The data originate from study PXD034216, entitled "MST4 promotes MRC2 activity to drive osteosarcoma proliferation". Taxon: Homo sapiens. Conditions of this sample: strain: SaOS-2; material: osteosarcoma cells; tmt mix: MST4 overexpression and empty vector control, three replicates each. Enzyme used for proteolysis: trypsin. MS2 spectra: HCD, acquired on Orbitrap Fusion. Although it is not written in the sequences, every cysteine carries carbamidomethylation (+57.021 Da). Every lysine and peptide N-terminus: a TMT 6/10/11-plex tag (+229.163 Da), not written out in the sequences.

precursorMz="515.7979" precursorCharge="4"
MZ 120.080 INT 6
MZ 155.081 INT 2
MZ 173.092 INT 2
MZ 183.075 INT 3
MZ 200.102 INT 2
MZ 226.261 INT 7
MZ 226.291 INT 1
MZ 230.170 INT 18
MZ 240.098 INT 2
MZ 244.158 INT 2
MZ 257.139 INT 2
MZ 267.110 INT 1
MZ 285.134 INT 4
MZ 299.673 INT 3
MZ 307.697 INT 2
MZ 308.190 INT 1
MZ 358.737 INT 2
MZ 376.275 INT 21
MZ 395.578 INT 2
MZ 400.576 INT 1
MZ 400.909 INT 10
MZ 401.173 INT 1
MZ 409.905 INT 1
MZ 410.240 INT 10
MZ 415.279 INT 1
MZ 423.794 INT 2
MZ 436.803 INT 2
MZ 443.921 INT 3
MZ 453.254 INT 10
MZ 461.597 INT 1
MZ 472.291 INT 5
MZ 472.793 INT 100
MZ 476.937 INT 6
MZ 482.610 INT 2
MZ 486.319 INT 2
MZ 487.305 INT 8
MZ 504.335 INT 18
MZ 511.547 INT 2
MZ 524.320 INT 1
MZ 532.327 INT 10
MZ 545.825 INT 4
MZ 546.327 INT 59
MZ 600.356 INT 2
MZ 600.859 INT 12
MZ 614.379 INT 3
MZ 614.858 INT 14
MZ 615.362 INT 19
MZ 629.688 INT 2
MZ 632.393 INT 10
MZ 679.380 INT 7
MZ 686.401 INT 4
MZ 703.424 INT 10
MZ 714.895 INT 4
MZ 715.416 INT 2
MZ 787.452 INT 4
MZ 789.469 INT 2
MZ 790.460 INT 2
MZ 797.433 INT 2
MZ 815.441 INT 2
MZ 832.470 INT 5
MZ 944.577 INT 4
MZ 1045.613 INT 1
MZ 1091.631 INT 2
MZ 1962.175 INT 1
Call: EKLDFHEAQQK
Confidence: almost certain, 98%
Mods: only the fixed ones; Elemental formula: C84[13C]12H153N20[15N]3O26; Precursor error: -2.2 ppm; Matched intensity: 78%; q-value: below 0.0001; Protein match: Zinc finger protein 638 (ZNF638, Q14966); Protein positions: 85-95; Organism: Homo sapiens; Observed mass: 2059.162 Da
Fragment matches: 120.080 [F immonium] | 200.102 [int AQ] | 230.170 [intact tag] | 244.158 [y2-NH3++] | 257.139 [int FH-CO] | 267.110 [int HE] | 285.134 [int FH] | 308.190 [y3-NH3++] | 358.737 [b2++] | 376.275 [y1] | 410.240 [b6+++] | 415.279 [b3++] | 453.254 [b7+++] | 472.793 [b4++] | 476.937 [b8+++] | 486.319 [y2-H2O] | 487.305 [y2-NH3] | 504.335 [y2] | 511.547 [p-NH3++++] | 546.327 [b5++] | 614.379 [y3-H2O] | 614.858 [b6++] | 615.362 [y3-NH3] | 632.393 [y3] | 679.380 [b7++] | 686.401 [y4-NH3] | 703.424 [y4] | 714.895 [b8++] | 815.441 [y5-NH3] | 832.470 [y5] | 944.577 [b4] | 1091.631 [b5]